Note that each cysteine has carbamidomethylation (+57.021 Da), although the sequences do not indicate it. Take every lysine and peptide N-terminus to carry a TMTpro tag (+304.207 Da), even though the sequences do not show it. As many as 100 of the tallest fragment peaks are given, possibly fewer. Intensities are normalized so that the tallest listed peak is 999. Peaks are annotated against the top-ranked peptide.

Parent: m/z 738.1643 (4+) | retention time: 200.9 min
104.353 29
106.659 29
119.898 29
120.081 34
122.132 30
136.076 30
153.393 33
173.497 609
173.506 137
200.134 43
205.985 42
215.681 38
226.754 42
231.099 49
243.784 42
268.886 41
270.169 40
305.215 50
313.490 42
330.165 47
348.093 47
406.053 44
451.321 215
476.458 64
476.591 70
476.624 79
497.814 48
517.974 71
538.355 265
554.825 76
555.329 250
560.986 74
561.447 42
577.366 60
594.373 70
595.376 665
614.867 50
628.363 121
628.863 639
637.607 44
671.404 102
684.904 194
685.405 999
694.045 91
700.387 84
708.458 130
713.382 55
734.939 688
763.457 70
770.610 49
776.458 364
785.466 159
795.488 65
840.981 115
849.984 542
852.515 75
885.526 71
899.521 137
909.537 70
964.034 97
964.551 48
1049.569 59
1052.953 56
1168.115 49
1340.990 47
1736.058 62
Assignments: y1 451.321; y2 538.355; y3 595.376; y4 708.458; y5 795.488; y6 852.515; y7 909.537; b4 2+ 497.814; b5 2+ 555.329; b6 2+ 628.863; b7 2+ 685.405; b8 2+ 734.939; b9 2+ 785.466; b10 2+ 849.984; b11 2+ 899.521; b12 2+ 964.034; b14 2+ 1049.569; y3-H2O 577.366; b9-H2O 2+ 776.458; b10-H2O 2+ 840.981; int(TE) 231.099; int(VTE) 330.165; Imm-F 120.081; tag ion 305.215
ID: EKGADFLVTEVENGGSLGSK
Estimated confidence: confident
Also possible: -
Formula: C111[13C]21H216N26[15N]6O42
Intensity explained: 65%
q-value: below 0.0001
From protein: Pyruvate kinase PKM (Pkm, P52480)
Location: 187-206
Neutral mass: 2948.628 Da

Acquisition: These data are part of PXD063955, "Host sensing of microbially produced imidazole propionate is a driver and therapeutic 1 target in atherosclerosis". The sample is from Mus musculus. Peptides were generated by digestion with trypsin. The instrument was Orbitrap Fusion, and the fragmentation method was HCD.